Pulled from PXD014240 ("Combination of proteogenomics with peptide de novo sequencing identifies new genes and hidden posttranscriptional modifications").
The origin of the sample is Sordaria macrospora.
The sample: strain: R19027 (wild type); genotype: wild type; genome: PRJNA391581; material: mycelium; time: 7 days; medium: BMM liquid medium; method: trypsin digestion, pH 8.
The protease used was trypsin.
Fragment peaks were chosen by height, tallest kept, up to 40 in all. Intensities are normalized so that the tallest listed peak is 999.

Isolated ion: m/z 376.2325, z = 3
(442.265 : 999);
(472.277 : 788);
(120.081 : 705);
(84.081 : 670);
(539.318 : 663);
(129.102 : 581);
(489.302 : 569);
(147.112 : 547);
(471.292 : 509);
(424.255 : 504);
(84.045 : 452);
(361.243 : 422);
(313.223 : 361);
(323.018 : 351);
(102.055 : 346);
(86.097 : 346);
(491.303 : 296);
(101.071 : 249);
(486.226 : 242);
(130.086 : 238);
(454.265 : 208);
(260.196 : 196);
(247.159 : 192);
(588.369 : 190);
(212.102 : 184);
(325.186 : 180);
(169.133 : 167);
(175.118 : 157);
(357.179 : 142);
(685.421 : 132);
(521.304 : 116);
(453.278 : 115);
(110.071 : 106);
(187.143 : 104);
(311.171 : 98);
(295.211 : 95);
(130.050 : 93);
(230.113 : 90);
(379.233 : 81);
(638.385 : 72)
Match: KAIEPVQTLK (very strong, 99%)
Chemical formula: C51H91N13O15; Precursor mass error: -0.1 ppm; Explained intensity: 76%; Bond coverage: 7 of 9; Protein match: beta-galactosidase (SMACR_06980, A0A8S8ZLJ7); Protein positions: 598-607; Taxon: Sordaria macrospora; Precursor neutral mass: 1125.676 Da; Residues the ladder does not order: K1-I3
Ions assigned:
  147.112 y1
  260.196 y2
  361.243 y3
  489.302 y4
  588.369 y5
  685.421 y6
  313.223 b3
  442.265 b4
  539.318 b5
  638.385 b6
  129.102 y1-H2O
  130.086 y1-NH3
  471.292 y4-H2O
  472.277 y4-NH3
  295.211 b3-H2O
  424.255 b4-H2O
  521.304 b5-H2O
  212.102 int QT-H2O
  230.113 int QT
  325.186 int PVQ
  84.045 immonium E-H2O
  84.081 immonium K-NH3
  86.097 immonium L/I
  101.071 immonium Q
  102.055 immonium E